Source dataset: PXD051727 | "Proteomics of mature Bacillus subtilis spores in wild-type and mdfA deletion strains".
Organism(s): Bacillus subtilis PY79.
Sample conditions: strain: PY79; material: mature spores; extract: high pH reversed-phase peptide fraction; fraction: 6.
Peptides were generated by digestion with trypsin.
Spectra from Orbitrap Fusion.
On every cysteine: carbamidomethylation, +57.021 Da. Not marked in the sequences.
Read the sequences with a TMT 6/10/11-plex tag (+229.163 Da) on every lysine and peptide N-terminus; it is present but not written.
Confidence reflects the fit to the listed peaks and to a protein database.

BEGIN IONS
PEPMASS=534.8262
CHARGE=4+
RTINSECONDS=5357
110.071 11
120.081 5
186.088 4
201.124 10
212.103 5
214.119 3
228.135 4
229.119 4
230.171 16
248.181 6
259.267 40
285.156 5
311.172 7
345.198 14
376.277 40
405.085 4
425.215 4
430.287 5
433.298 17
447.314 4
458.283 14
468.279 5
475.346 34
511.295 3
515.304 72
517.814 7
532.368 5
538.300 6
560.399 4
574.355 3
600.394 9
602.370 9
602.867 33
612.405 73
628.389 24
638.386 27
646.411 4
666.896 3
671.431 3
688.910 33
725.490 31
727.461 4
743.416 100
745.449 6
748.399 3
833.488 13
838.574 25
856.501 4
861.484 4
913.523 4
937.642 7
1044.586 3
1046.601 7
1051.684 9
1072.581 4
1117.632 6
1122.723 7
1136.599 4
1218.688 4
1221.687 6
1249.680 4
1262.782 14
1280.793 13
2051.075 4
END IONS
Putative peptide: DIGIDLGTANVLIHVK (0.99)
Chemical formula: C91[13C]8H168N22[15N]2O27 | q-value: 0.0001 | From protein: Cell shape-determining protein Mbl (mbl, P39751) | Location: 5-20 | Protein's organism: Bacillus subtilis | Stretches of unproven order: none
Assignments:
- 743.416: b5
- 612.405: y3
- 515.304: b3
- 376.277: y1
- 475.346: y2
- 725.490: y4
- 838.574: y5
- 628.389: b4
- 230.171: cleaved tag
- 1262.782: y10-H2O
- 345.198: b1
- 458.283: b2
- 1280.793: y10
- 110.071: Imm-H
- 201.124: int ID-CO
- 600.394: a4
- 1051.684: y7
- 1122.723: y8
- 937.642: y6
- 285.156: int ANV
- 430.287: a2
- 229.119: int ID
- 913.523: b7
- 856.501: b6
- 186.088: int AN
- 214.119: int NV